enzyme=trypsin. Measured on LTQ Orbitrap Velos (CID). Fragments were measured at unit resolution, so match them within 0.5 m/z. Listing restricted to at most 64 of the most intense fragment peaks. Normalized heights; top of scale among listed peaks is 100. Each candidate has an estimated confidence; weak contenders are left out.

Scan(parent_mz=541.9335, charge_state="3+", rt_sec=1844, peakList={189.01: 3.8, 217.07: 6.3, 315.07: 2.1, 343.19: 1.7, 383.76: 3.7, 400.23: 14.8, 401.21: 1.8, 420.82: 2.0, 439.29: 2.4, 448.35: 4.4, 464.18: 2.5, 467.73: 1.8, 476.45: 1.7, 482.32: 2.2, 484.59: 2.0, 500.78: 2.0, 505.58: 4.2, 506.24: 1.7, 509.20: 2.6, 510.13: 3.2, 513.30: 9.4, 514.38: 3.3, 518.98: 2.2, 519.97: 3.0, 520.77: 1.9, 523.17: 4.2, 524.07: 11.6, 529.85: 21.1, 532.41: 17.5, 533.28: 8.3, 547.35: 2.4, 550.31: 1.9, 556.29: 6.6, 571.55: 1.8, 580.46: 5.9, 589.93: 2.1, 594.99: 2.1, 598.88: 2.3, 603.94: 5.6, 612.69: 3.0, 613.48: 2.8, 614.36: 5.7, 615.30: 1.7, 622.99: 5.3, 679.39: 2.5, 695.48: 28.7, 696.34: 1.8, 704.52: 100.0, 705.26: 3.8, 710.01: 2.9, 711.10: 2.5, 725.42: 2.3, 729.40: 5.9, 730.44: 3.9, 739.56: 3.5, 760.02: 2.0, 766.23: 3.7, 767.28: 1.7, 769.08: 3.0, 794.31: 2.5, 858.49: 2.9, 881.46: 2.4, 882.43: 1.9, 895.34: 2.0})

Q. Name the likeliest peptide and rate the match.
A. SEYRTEEDTLGPVK (secure, 99%)

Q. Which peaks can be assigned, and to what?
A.
400.23: y4+
513.30: y5+
614.36: y6+
729.40: y7+
858.49: y8+
622.99: y11++
704.52: y12++
217.07: b2+
766.23: b6+
895.34: b7+
448.35: b7++
556.29: b9++
695.48: y12-H2O++
401.21: y4+ M+1
514.38: y5+ M+1
615.30: y6+ M+1
767.28: b6+ M+1

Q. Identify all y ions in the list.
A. y4, y5, y6, y7, y8, y11 and y12.

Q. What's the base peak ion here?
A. m/z 704.52 is identified as y12++, representing the last 12 residues (YRTEEDTLGPVK), charge 2+.

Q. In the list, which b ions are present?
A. b2, b6, b7 and b9.

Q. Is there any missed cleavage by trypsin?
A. The missed-cleavage count is 1, with no cut after R4.